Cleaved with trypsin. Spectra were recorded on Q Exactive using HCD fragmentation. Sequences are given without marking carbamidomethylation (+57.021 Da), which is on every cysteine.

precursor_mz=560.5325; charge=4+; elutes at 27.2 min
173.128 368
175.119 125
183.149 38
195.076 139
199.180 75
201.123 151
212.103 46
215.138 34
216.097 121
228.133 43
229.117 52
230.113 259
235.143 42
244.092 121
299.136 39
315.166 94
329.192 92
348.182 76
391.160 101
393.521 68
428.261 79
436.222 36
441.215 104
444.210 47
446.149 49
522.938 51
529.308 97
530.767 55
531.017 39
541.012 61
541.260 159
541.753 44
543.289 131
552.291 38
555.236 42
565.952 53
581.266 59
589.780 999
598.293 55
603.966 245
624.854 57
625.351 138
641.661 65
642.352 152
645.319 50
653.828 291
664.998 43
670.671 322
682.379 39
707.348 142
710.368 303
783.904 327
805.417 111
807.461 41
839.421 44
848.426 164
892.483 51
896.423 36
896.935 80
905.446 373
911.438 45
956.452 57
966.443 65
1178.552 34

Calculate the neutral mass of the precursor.
First m/z − 1.00728, then × 4: 2238.101 Da.

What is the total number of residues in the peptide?
Its length is 19 residues.

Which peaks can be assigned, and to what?
175.119 -> y1; 348.182 -> y5 2+; 441.215 -> y7 2+; 1178.552 -> y10; 589.780 -> y10 2+; 393.521 -> y10 3+; 653.828 -> y11 2+; 436.222 -> y11 3+; 710.368 -> y12 2+; 783.904 -> y13 2+; 522.938 -> y13 3+; 848.426 -> y14 2+; 565.952 -> y14 3+; 905.446 -> y15 2+; 603.966 -> y15 3+; 641.661 -> y16 3+; 670.671 -> y17 3+; 230.113 -> b2; 911.438 -> b16 2+; 581.266 -> y10-NH3 2+; 645.319 -> y11-NH3 2+; 839.421 -> y14-H2O 2+; 896.935 -> y15-NH3 2+; 212.103 -> b2-H2O; 299.136 -> b3-H2O; 173.128 -> int(SI-CO); 201.123 -> int(SI); 216.097 -> int(QS); 228.133 -> int(IN); 244.092 -> int(NE); 315.166 -> int(SIN); 391.160 -> int(NEF); 444.210 -> int(SINE)

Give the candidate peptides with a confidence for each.
TQSINEFLKPAEGENYSRR
Posterior probability: 99%